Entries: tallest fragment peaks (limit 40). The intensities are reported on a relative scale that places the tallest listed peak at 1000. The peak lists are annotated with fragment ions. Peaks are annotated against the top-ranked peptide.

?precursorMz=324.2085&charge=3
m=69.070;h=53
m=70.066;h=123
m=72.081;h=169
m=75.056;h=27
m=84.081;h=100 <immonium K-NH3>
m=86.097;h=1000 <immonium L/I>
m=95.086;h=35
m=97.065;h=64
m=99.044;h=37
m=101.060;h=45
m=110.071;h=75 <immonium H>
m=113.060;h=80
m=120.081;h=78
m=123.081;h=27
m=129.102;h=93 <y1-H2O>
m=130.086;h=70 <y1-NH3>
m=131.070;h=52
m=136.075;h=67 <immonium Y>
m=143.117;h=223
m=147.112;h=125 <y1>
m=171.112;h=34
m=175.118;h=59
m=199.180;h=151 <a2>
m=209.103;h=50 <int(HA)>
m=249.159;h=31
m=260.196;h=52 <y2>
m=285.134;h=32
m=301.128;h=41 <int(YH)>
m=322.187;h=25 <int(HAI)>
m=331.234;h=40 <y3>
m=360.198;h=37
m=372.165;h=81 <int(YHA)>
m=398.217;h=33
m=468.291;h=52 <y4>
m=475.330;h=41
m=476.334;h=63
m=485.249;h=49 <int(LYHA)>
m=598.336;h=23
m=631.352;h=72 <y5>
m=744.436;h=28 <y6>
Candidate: ILLYHAIK - high, 99%
Precursor mass error: +2.6 ppm | Cleavages seen: 6 of 7 | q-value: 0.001 | Protein match: Neurobeachin (Nbea, Q9EPN1) | Location: 912-919 | Protein's organism: Mus musculus | Measured neutral mass: 969.604 Da

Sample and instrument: Organism of origin: Mus musculus. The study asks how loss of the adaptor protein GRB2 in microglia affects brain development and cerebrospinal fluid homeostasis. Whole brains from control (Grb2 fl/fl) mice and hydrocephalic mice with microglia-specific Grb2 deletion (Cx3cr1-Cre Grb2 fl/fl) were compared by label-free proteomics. Conditions of this sample: material: whole brain; genotype: microglia-specific Grb2 knockout (Cx3cr1-Cre Grb2 fl/fl); health: hydrocephalus. The digesting enzyme was trypsin. The peptide ions were fragmented by HCD; the mass spectrometer was Q Exactive Plus.